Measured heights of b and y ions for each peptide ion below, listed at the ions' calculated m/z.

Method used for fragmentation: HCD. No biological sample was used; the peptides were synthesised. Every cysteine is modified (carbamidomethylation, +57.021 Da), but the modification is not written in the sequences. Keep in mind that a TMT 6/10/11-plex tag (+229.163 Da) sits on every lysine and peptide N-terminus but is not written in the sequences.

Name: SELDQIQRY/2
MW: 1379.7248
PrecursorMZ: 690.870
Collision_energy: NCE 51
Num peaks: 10
182.081 7 y1
317.202 22 b1
338.182 5 y2
446.245 72 b2
466.241 2 y3
559.329 28 b3
579.325 2 y4
674.356 100 b4
707.383 7 y5
802.414 13 b5

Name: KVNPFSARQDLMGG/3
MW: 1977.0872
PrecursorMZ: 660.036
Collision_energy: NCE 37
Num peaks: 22
133.061 13 y2
264.101 9 y3
294.218 54 b1++
343.752 27 b2++
400.773 100 b3++
449.300 13 b4++
522.834 22 b5++
566.350 25 b6++
587.428 20 b1
601.869 13 b7++
679.919 4 b8++
686.497 3 b2
776.372 2 y7
800.539 13 b3
801.462 27 b10++
847.409 4 y8
858.004 8 b11++
934.441 17 y9
1081.510 7 y10
1178.562 29 y11
1292.605 9 y12
1391.674 6 y13

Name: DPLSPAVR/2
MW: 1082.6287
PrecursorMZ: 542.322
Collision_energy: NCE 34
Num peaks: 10
175.119 51 y1
274.187 1 y2
345.197 100 b1
442.277 5 y4
529.309 3 y5
555.334 6 b3
642.366 12 b4
739.446 49 y7
810.456 10 b6
909.524 5 b7

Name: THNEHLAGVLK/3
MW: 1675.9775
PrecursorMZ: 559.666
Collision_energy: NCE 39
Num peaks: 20
234.642 2 b2++
291.664 12 b3++
331.218 5 b1
356.185 22 b4++
376.276 38 y1
424.714 100 b5++
468.277 14 b2
481.256 15 b6++
483.819 2 y7++
489.360 38 y2
516.775 9 b7++
545.286 12 b8++
582.320 17 b3
588.428 8 y3
594.820 2 b9++
645.450 38 y4
711.362 53 b4
716.487 52 y5
829.571 13 y6
848.421 6 b5

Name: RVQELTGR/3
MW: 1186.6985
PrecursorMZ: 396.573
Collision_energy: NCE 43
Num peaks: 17
175.119 100 y1
193.639 17 b1++
232.140 26 y2
243.174 2 b2++
307.203 8 b3++
333.188 56 y3
371.724 36 b4++
386.271 5 b1
428.266 11 b5++
446.272 36 y4
478.790 2 b6++
485.340 23 b2
575.315 17 y5
613.398 2 b3
703.373 8 y6
742.441 5 b4
802.442 9 y7

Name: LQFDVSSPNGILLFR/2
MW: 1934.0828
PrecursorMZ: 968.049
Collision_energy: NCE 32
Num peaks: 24
175.119 28 y1
322.187 7 y2
343.254 63 b1
435.271 6 y3
471.313 52 b2
548.355 7 y4
618.381 18 b3
718.461 6 y6
733.408 100 b4
832.477 35 b5
919.509 22 b6
929.557 29 y8
1006.541 35 b7
1016.589 18 y9
1103.621 40 y10
1202.689 75 y11
1217.636 6 b9
1274.658 11 b10
1317.716 27 y12
1387.742 13 b11
1464.785 36 y13
1500.826 10 b12
1592.843 38 y14
1613.910 6 b13

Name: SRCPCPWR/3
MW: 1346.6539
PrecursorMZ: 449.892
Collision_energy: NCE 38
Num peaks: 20
175.119 76 y1
229.629 6 y3++
237.155 31 b2++
317.171 20 b3++
317.202 4 b1
358.171 7 y5++
361.198 14 y2
365.697 8 b4++
438.186 3 y6++
445.712 55 b5++
458.251 100 y3
473.303 15 b2
494.239 15 b6++
516.237 4 y7++
587.278 14 b7++
618.282 24 y4
715.334 54 y5
730.387 2 b4
875.365 10 y6
890.417 2 b5